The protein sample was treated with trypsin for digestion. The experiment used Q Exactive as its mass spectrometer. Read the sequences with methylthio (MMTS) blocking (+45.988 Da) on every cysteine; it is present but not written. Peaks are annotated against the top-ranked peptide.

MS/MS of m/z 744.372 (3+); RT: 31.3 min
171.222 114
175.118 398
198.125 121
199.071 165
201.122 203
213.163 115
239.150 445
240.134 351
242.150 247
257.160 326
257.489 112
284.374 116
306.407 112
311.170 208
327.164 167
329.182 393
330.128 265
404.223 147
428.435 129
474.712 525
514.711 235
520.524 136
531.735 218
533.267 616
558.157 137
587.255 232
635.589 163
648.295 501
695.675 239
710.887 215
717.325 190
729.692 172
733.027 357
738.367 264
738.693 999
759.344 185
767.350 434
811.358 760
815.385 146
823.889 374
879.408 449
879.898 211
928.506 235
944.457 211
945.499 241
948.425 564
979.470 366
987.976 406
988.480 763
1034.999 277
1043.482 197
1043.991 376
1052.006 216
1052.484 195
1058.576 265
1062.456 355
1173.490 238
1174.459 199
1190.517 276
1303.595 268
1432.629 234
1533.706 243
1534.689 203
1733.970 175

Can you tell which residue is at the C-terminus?
Arginine (R)

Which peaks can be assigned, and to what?
y1 +R = 175.118, y3 +TQ = 404.223, y4 +E = 533.267, y5 +D = 648.295, y6 +Y = 811.358, y7 +H = 948.425, y7(2+) = 474.712, y8 +N = 1062.456, y8(2+) = 531.735, y9 +Q = 1190.517, y10 +L = 1303.595, y11 +E = 1432.629, y12 +T = 1533.706, y12(2+) = 767.350, y13(2+) +L = 823.889, y15(2+) +LQ = 944.457, y16(2+) +S = 987.976, y17(2+) +Q = 1052.006, b2 +KQ = 257.160, b8 = 928.506, b12(2+) = 710.887, y9-NH3 = 1173.490, y9-NH3(2+) = 587.255, y13-NH3(2+) = 815.385, y14-NH3(2+) = 879.408, y16-NH3(2+) = 979.470, y17-NH3(2+) = 1043.482, b2-H2O = 239.150, b2-NH3 = 240.134, b3-NH3 = 327.164, p-H2O(3+) = 738.367, p-NH3(3+) = 738.693, int SL = 201.122, int LQ = 242.150, int QSL-H2O = 311.170, int QSL = 329.182, y16(2+) M+1 = 988.480, y17-NH3(2+) M+1 = 1043.991

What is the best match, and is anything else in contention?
{"KQSLQLTELQNHYDETQR": 0.99}